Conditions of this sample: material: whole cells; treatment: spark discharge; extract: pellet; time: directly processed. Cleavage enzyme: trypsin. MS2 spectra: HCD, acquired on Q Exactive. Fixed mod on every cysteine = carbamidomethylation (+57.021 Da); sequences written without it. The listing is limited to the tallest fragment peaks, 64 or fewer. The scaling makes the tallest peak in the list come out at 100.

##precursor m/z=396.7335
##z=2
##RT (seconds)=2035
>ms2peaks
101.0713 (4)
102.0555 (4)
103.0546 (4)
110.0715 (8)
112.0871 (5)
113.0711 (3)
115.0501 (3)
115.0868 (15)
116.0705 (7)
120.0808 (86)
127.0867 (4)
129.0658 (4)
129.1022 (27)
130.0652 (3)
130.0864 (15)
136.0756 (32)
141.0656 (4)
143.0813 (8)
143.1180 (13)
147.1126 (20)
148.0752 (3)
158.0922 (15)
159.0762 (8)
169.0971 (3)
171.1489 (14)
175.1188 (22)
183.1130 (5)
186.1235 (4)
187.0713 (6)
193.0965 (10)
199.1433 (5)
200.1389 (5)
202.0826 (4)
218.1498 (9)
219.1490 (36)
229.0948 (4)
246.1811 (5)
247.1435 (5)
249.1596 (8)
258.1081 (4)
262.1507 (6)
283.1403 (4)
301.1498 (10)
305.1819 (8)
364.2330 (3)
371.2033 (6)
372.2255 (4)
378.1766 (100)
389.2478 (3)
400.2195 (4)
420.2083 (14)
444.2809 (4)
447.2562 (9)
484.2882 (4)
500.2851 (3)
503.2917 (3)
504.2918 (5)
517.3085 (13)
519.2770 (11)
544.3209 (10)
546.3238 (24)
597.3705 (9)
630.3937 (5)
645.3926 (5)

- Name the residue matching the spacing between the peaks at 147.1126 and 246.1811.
  Here the gap is 99.0685, a match for valine (V) with its residue mass of 99.0684.

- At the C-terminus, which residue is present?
  Lysine (K).

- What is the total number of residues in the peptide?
  The peptide has 7 residues.

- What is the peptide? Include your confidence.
  FVVSNVK
ID confidence: confident, 98%

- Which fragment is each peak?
  immonium F	120.0808
y1-H2O	129.1022
y1-NH3	130.0864
y1	147.1126
a2	219.1490
y2	246.1811
b2	247.1435
internal VSN-H2O	283.1403
internal VSN	301.1498
internal VVSN	400.2195
y4	447.2562
y5	546.3238
y6	645.3926

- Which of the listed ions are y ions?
  y1, y2, y4, y5 and y6.